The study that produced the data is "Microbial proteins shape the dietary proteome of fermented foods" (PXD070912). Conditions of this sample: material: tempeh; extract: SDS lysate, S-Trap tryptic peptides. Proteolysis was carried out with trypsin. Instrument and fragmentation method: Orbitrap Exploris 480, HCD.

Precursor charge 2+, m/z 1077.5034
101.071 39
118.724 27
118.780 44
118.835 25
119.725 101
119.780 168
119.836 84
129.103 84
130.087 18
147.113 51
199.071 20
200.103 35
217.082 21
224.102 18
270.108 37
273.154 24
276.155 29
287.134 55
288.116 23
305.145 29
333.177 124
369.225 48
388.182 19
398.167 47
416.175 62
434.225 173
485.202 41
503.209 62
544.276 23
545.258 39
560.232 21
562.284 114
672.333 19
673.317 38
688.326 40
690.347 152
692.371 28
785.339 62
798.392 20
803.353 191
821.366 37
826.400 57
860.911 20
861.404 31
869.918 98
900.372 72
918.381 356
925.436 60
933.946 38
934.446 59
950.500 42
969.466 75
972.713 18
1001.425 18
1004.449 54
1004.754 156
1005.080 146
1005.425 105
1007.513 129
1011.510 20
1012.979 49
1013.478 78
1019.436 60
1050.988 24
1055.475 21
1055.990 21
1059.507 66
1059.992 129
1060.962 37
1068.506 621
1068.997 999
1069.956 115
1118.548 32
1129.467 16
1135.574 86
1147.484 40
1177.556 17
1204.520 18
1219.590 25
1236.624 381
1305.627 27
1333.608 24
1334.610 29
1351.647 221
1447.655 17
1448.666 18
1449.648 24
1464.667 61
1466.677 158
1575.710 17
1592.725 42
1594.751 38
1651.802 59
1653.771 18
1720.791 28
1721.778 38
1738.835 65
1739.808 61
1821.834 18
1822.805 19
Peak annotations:
| m/z | ion |
|---|---|
| 1069.00 | precursor-NH3²⁺ |
| 1068.51 | precursor-H2O²⁺ |
| 1236.62 | y11 |
| 918.38 | b9 |
| 1351.65 | y12 |
| 803.35 | b8 |
| 434.23 | y4 |
| 1466.68 | y13 |
| 690.35 | y6 |
| 1007.51 | y9 |
| 333.18 | y3 |
| 562.28 | y5 |
| 869.92 | y16²⁺ |
| 1135.57 | y10 |
| 129.10 | y1-H2O |
| 1013.48 | y19²⁺ isotope |
| 969.47 | y18²⁺ |
| 900.37 | b9-H2O |
| 1738.84 | y16 |
| 416.18 | b4 |
| 785.34 | b8-H2O |
| 503.21 | b5 |
| 1464.67 | b14 |
| 925.44 | y17-NH3²⁺ |
| 1019.44 | b10 |
| 934.45 | y17²⁺ isotope |
| 1651.80 | y15 |
| 826.40 | y15²⁺ |
| 287.13 | internal SAQ |
| 1004.45 | b19²⁺ |
| 147.11 | y1 |
| 1012.98 | y19²⁺ |
| 398.17 | b4-H2O |
| 950.50 | y8 |
| 1592.73 | b15 |
| 485.20 | b5-H2O |
| 1147.48 | b11 |
| 688.33 | b7 |
| 545.26 | y5-NH3 |
| 101.07 | Imm-Q |
| 1721.78 | y16-NH3 |
| 673.32 | y6-NH3 |
| 933.95 | y17²⁺ |
| 270.11 | b3-H2O |
| 200.10 | internal AQ |
| 1118.55 | y10-NH3 |
| 861.40 | y16-NH3²⁺ |
| 1334.61 | y12-NH3 |
| 276.16 | y2 |
| 1720.79 | b16 |
| 1219.59 | y11-NH3 |
| 273.15 | internal SGK |
| 1449.65 | y13-NH3 |
| 544.28 | y5-H2O |
| 288.12 | b3 |
| 560.23 | b6 |
| 217.08 | b2 |
| 860.91 | y16-H2O²⁺ |
| 199.07 | b2-H2O |
| 388.18 | a4 |
| 672.33 | y6-H2O |
| 130.09 | y1-NH3 |
| 1001.43 | b10-H2O |
| 1821.83 | b17 |
| 1204.52 | b12 |
| 1448.67 | y13-H2O |
| 1575.71 | b15-NH3 |
| 1129.47 | b11-H2O |
Suggested sequence: ESAQSGKDN(+0.98)TQGFLQQTGEK - 99%
Molecular formula: C88H140N26O37
Error: +2.3 ppm
Bond coverage: 18 of 19
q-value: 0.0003
Observed mass: 2152.992 Da
Stretches of unproven order: F13-L14